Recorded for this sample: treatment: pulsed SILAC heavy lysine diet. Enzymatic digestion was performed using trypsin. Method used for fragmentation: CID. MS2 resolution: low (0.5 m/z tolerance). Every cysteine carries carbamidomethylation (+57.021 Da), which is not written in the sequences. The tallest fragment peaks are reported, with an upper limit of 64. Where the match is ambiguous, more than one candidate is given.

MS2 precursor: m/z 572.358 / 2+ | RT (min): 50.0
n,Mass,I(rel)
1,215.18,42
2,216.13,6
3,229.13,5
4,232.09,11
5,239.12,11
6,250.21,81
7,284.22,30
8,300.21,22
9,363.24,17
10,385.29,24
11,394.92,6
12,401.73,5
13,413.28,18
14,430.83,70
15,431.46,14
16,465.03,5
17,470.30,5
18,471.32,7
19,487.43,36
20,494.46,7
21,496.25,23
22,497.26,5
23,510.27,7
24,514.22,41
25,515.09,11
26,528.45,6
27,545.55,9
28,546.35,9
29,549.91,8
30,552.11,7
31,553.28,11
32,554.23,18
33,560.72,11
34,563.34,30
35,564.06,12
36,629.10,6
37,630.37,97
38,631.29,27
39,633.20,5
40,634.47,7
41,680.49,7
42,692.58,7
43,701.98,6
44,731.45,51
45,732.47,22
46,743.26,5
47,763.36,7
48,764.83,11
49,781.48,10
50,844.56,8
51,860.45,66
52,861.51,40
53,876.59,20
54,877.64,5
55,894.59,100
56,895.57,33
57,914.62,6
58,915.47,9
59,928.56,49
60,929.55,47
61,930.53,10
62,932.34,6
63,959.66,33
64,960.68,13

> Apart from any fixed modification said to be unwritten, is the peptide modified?
Yes - a heavy SILAC label on K11.

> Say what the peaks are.
250.21 [y(2)], 363.24 [y(3)], 630.37 [y(6)], 731.45 [y(7)], 844.56 [y(8)], 959.66 [y(9)], 300.21 [b(3)], 413.28 [b(4)], 514.22 [b(5)], 781.48 [b(8)], 894.59 [b(9)], 471.32 [y(9)-H2O++], 496.25 [b(5)-H2O], 553.28 [b(6)-H2O], 763.36 [b(8)-H2O], 876.59 [b(9)-H2O], 385.29 [a(4)], 563.34 [parent-H2O++], 497.26 [b(5)-H2O isotope], 515.09 [b(5) isotope], 631.29 [y(6) isotope], 732.47 [y(7) isotope], 877.64 [b(9)-H2O isotope], 895.57 [b(9) isotope], 960.68 [y(9) isotope]

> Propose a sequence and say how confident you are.
LADLTGPIIPK(+6)
Estimated confidence: 99%

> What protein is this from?
Tropomodulin-1 (Tmod1, P49813), residues 344 to 354.

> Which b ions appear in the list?
b3, b4, b5, b8 and b9.